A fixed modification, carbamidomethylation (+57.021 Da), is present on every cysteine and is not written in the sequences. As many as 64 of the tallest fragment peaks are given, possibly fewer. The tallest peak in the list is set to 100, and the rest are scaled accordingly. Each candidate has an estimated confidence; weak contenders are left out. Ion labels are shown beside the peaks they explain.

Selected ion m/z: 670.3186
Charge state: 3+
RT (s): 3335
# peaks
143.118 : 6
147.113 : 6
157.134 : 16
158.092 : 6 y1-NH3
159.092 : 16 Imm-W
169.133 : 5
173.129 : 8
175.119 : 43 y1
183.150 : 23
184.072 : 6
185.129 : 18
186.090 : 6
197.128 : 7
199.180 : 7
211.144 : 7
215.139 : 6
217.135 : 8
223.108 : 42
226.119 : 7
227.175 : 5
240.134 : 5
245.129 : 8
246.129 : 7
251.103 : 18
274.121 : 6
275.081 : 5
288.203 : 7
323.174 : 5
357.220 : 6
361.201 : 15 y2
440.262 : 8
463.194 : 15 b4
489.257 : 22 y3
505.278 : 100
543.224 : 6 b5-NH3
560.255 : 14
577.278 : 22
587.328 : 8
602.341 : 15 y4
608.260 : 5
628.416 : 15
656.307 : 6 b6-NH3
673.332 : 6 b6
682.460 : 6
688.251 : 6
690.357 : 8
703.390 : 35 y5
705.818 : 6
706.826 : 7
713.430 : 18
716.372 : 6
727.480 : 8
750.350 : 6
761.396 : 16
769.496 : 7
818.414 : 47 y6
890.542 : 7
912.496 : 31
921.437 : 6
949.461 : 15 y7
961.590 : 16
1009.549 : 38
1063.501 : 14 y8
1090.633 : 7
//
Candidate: FSNNPILCNMDTIQWR 99%
Modifications: only the fixed ones
Chemical formula: C87H133N25O26S2
Calculated mass: 2007.9295 Da
Precursor mass error: +2.2 ppm
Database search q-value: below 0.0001
Organism: Mus musculus

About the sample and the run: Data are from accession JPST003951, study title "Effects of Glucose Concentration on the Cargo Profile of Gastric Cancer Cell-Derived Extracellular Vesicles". This sample is of Mus musculus origin. Experimental condition: strain: GAN-KP gastric cancer cells; material: extracellular vesicles from conditioned medium. Protease used: trypsin. The experiment used Q Exactive as its mass spectrometer.